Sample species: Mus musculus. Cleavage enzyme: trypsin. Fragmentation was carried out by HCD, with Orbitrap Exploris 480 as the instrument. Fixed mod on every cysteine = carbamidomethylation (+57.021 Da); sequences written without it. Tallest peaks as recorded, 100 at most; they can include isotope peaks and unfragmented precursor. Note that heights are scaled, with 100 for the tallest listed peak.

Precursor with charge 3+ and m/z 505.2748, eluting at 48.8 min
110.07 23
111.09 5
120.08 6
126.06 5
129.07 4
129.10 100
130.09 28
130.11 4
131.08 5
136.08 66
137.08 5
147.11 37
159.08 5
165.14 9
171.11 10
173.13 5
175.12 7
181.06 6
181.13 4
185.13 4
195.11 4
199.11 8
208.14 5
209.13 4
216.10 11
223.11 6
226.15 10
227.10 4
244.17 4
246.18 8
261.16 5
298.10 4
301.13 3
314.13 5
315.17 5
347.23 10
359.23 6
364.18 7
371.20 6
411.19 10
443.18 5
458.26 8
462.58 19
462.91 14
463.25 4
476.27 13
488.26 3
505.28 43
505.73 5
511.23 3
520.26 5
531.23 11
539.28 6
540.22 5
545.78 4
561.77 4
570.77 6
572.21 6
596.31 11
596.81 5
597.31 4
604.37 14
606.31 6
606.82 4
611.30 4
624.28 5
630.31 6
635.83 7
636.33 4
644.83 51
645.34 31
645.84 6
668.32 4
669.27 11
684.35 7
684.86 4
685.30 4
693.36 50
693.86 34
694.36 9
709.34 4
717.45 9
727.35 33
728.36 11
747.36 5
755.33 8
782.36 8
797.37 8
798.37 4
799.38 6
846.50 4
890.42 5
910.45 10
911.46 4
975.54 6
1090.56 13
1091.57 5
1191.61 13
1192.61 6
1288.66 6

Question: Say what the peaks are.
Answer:
ion	m/z
y1	147.11
y2	246.18
y3	347.23
y4	476.27
y5	604.37
y6	717.45
y8	975.54
y9	1090.56
y9++	545.78
y10	1191.61
y10++	596.31
y11	1288.66
y11++	644.83
y12++	693.36
y12+++	462.58
b2	226.15
b5	539.28
b6	668.32
b7	797.37
b8	910.45
b12++	684.35
y1-H2O	129.10
y1-NH3	130.09
y4-H2O	458.26
y11-H2O++	635.83
b2-H2O	208.14
b2-NH3	209.13
precursor+++	505.28
int PTD	314.13
int PPTD	411.19
int PTDE	443.18
int PPTDEE	669.27
int PTDEEL	685.30
y1-H2O M+1	130.11
y12+++ M+1	462.91
y12+++ M+2	463.25
y10++ M+1	596.81
y11-H2O++ M+1	636.33
y11++ M+1	645.34
y11++ M+2	645.84
b12++ M+1	684.86
y12++ M+1	693.86
y12++ M+2	694.36
b7 M+1	798.37
y9 M+1	1091.57
y10 M+1	1192.61

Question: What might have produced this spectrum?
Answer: KPPTDEELKETVK - 99%